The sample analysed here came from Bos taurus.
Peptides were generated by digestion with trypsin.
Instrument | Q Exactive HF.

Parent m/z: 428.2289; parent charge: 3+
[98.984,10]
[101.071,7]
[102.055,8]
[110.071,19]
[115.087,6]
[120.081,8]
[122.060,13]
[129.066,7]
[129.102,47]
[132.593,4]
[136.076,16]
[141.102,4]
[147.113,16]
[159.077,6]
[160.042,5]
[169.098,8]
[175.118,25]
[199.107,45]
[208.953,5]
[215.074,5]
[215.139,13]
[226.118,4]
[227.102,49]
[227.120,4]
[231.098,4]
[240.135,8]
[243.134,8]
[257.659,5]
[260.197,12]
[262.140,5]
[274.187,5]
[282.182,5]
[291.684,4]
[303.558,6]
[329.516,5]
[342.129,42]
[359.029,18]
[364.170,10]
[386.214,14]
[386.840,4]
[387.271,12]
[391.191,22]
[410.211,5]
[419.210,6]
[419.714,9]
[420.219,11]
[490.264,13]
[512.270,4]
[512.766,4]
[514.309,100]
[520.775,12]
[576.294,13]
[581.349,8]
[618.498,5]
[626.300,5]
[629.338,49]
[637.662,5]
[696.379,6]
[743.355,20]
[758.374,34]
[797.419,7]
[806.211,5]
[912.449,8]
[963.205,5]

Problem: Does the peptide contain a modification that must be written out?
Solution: No modifications to list.

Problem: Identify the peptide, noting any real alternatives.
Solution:
1. IEKDTDGHLVR, probability 99%

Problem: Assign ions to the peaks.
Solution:
  102.06 Imm-E
  110.07 Imm-H
  175.12 y1
  215.14 a2
  243.13 b2
  274.19 y2
  387.27 y3
  512.27 y9-NH3++
  520.78 y9++
  576.29 y10-H2O++
  581.35 y5
  696.38 y6
  797.42 y7
  912.45 y8

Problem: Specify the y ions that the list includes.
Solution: y1, y2, y3, y5, y6, y7, y8 and y9.

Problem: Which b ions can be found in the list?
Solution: b2.